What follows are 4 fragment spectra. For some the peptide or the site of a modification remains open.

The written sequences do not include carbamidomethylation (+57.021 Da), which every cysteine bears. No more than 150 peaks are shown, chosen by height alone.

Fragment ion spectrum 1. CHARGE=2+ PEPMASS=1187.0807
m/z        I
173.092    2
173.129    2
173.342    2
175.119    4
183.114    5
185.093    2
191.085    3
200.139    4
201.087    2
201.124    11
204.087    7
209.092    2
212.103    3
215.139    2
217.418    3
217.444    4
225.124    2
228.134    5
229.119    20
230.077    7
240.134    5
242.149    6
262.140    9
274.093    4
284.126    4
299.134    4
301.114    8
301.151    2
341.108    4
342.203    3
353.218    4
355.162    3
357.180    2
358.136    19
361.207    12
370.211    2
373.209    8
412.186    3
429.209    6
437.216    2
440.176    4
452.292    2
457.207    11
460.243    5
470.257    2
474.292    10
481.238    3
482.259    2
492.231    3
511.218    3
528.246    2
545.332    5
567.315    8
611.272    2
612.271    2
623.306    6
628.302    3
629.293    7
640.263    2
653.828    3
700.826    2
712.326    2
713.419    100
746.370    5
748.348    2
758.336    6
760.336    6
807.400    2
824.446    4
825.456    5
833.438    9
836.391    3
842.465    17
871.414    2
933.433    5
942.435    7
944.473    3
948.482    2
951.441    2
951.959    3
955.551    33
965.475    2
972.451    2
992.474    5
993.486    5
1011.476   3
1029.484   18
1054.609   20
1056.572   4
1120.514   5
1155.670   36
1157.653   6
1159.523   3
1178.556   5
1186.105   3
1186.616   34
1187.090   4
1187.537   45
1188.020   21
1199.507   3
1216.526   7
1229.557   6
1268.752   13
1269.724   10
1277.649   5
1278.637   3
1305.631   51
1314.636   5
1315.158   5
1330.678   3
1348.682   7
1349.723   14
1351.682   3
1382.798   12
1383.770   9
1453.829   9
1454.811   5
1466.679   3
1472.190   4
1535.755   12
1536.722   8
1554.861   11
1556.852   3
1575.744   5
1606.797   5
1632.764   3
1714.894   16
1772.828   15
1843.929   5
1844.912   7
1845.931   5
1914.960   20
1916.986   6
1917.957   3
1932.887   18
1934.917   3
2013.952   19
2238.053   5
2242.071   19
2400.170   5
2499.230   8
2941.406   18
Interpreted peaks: [(262.140, "y2 +DK"), (361.207, "y3 +V"), (474.292, "y4 +I"), (545.332, "y5 +A"), (713.419, "y7 +PA"), (842.465, "y8 +E"), (955.551, "y9 +L"), (1054.609, "y10 +V"), (1155.670, "y11 +T"), (1268.752, "y12 +L"), (1383.770, "y13 +N(deam)"), (1454.811, "y14 +A"), (1844.912, "y17 +ECT"), (230.077, "b2 +ND"), (301.114, "b3 +A"), (358.136, "b4 +G"), (457.207, "b5 +V"), (528.246, "b6 +A"), (824.446, "y8-18"), (341.108, "b4-17"), (440.176, "b5-17"), (511.218, "b6-17"), (640.263, "b7-17"), (1199.507, "b12-18"), (429.209, "a5"), (228.134, "internal AGV"), (240.134, "internal PAA"), (342.203, "internal VLE"), (353.218, "internal PAAI"), (357.180, "internal GVAE"), (567.315, "internal PAAIVD"), (825.456, "y8-18 isotope"), (1845.931, "y17 isotope")]
Suggested sequence: NDAGVAECTAN(deam)LTVLEPAAIVDK at M+1
Chance of being right: 85%

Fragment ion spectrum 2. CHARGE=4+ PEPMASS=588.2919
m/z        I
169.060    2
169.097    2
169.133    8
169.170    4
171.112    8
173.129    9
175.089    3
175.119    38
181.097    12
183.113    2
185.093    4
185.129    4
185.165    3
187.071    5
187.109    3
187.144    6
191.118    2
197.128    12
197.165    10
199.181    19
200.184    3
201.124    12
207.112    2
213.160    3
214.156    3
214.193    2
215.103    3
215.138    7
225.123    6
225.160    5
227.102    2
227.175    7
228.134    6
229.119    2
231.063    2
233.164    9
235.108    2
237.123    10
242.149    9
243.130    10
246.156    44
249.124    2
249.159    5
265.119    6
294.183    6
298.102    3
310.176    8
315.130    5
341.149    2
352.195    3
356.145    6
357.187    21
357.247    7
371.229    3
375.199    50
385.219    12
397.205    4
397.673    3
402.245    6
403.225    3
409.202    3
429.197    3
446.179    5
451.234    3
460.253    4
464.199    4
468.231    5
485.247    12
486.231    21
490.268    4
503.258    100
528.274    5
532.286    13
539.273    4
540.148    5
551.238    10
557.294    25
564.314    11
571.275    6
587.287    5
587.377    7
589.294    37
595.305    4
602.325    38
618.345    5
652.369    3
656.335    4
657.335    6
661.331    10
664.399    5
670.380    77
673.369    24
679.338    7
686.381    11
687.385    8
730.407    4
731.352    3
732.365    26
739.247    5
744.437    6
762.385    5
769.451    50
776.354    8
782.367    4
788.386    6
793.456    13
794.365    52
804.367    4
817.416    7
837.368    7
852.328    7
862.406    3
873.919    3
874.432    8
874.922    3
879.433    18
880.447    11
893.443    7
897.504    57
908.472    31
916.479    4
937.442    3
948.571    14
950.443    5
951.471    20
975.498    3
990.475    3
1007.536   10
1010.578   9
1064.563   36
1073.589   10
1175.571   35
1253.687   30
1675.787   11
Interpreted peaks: [(175.119, "y1 +R"), (246.156, "y2 +A"), (375.199, "y3 +E"), (503.258, "y4 +Q"), (602.325, "y5 +V"), (673.369, "y6 +A"), (788.386, "y7 +D"), (990.475, "y18^2"), (371.229, "b3 +KLE"), (557.294, "b5 +AD"), (670.380, "b6 +L"), (769.451, "b7 +V"), (897.504, "b8 +Q"), (1010.578, "b9 +I"), (874.922, "b16^2"), (357.187, "y3-18"), (485.247, "y4-18"), (486.231, "y4-17"), (243.130, "y4-18^2"), (656.335, "y6-17"), (225.160, "b2-17"), (652.369, "b6-18"), (214.193, "a2"), (1175.571, "precursor^2"), (171.112, "internal AV"), (185.165, "internal LV-28"), (187.071, "internal AD"), (201.124, "internal DL-28"), (213.160, "internal LV"), (214.156, "internal QI-28"), (228.134, "internal VQ"), (229.119, "internal DL"), (242.149, "internal QI"), (315.130, "internal QGE"), (429.197, "internal LEAD")]
Suggested sequence: KLEADLVQIQGEVDDAVQEAR with an aluminium ion in place of three protons (+23.958 Da) (unlocalised)
Chance of being right: 90%

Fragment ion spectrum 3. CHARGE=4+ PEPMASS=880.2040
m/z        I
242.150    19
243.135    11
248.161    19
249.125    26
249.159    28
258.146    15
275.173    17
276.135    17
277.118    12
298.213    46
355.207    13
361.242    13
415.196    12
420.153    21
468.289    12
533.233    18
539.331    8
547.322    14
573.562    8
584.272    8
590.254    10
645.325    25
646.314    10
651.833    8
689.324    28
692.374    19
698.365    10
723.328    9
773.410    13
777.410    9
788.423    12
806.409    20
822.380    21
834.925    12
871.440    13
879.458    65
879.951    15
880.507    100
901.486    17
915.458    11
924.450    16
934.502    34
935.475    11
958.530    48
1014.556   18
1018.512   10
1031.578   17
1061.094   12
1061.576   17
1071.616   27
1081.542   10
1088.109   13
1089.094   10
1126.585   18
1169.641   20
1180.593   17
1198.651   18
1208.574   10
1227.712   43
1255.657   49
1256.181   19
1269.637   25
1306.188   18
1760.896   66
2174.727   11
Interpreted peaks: [(275.173, "y2 +QK"), (645.325, "y6"), (773.410, "y7 +K"), (901.486, "y8 +Q"), (1014.556, "y9 +L"), (1031.578, "y18^2"), (1088.109, "y19^2 +I"), (1169.641, "y20^2 +Y"), (298.213, "b3 +ALL"), (258.146, "y2-17")]
Suggested sequence: ALLYGTECTNGYIDLLEHVLQ(deam)VLQKPTGDQK
Chance of being right: 75%

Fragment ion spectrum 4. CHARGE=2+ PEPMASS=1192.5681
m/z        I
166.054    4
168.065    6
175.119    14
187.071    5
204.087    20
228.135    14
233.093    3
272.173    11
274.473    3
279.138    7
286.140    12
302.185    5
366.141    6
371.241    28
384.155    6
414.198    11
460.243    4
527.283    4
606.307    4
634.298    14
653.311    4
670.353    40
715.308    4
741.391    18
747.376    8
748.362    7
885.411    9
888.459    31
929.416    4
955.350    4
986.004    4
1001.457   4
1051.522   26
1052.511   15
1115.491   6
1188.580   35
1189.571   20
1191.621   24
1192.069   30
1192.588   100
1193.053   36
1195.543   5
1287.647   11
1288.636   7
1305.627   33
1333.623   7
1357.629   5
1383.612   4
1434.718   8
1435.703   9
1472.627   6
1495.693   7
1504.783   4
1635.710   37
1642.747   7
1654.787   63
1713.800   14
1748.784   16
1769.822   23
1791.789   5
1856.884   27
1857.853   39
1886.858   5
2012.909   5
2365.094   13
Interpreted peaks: [(175.119, "y1 +R"), (272.173, "y2 +P"), (371.241, "y3 +V"), (670.353, "y6 +PSD"), (741.391, "y7 +A"), (888.459, "y8 +F"), (1051.522, "y9 +Y"), (1188.580, "y10 +H"), (1287.647, "y11 +V"), (1434.718, "y12 +F"), (1654.787, "y14 +GY"), (1769.822, "y15 +N(deam)"), (885.411, "y15^2"), (187.071, "b2 +GE"), (286.140, "b3 +V"), (414.198, "b4 +Q"), (527.283, "b5 +I"), (1495.693, "b13"), (1642.747, "b14 +F"), (1713.800, "b15 +A"), (2012.909, "b18 +PSD"), (1192.069, "precursor^2"), (228.135, "internal VQ")]
Suggested sequence: GEVQISN(deam)GYFVHYFAPSDVPR at M+1
Chance of being right: 90%

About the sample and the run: Species sampled: Danio rerio. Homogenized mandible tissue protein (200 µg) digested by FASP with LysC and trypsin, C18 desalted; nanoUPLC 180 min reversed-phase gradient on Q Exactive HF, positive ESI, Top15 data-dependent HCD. Protein digestion was performed with trypsin. Which instrument? Q Exactive HF. Fragment m/z values are singly charged equivalents where a charge could be assigned, and as recorded otherwise.